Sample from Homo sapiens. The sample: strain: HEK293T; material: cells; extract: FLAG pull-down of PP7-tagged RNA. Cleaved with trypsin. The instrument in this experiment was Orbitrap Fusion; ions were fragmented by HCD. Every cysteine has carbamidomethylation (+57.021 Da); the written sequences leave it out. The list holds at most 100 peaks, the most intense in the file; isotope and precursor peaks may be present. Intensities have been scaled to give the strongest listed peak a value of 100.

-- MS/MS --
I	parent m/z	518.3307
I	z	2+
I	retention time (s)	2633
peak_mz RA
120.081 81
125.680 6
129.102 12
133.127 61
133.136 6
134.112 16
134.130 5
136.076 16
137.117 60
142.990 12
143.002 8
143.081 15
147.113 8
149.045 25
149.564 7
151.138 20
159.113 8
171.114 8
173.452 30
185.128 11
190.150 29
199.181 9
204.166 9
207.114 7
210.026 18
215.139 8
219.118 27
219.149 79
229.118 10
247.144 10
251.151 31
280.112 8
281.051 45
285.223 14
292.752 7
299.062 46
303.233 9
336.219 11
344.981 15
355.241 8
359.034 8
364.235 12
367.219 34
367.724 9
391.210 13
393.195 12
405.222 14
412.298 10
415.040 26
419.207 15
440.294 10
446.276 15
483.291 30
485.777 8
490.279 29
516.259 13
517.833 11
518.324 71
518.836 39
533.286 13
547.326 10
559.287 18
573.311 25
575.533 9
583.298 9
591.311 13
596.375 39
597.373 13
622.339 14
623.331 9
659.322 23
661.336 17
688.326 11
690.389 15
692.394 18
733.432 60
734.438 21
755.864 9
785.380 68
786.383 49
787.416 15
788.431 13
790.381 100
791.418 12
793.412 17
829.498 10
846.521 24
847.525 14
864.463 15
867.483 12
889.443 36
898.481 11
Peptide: GK[+4.0251]LHIFNAK[+4.0251]
Match confidence: 99%
Formula: C48H70[2H]8N14O11
Calculated monoisotopic mass: 1034.6477 Da
Precursor mass error: -0.8 ppm
Explained intensity: 27%
From protein: PHD finger protein 6 (PHF6, Q8IWS0)
Protein positions: 226-234
Organism: Homo sapiens
Observed mass: 1034.647 Da
Residues whose order the peaks leave open: G1-K2, N7-A8
Explained peaks:
120.08,immonium F
133.13,y1-H2O
134.11,y1-NH3
134.13,y1-H2O isotope
151.14,y1
190.15,b2
204.17,y2-H2O
285.22,b3-H2O
303.23,b3
336.22,y3
364.24,internal LHI
367.22,y6^2+
367.72,y6^2+ isotope
412.30,a4
440.29,b4
483.29,y4
596.38,y5
733.43,y6
734.44,y6 isotope
829.50,y7-NH3
846.52,y7
847.53,y7 isotope